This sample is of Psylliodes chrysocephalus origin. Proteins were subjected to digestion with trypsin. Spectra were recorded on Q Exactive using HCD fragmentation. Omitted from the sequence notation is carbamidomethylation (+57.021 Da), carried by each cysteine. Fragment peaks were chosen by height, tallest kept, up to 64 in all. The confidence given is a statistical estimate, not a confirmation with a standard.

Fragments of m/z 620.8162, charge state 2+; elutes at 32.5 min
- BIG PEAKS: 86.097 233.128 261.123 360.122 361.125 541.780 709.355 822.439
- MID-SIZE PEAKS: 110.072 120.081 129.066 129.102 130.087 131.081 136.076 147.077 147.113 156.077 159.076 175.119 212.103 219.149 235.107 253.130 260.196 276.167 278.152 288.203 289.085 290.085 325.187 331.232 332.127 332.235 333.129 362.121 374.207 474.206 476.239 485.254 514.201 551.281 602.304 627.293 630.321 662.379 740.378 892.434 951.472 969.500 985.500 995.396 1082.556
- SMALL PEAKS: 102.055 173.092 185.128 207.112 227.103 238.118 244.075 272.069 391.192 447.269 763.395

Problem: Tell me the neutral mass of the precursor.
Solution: Result 1239.618 Da; calc: (m/z − 1.00728) × 2.

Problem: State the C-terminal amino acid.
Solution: Lysine, i.e. K.

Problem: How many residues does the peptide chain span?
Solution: 12 residues in total.

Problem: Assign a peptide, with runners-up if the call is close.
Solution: ASPYLSASSVMK
Estimated confidence: secure

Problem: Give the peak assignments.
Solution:
86.097	immonium L/I
129.102	y(1)-H2O
130.087	y(1)-NH3
131.081	a(2)
136.076	immonium Y
147.113	y(1)
159.076	b(2)
238.118	b(3)-H2O
261.123	y(2)-NH3
278.152	y(2)
374.207	internal-PYL
541.780	y(10)^2+
551.281	y(5)
709.355	y(7)
822.439	y(8)
985.500	y(9)
1082.556	y(10)

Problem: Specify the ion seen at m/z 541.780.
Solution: m/z 541.780 corresponds to y(10)^2+, i.e. the last 10 residues (PYLSASSVMK), charge 2+.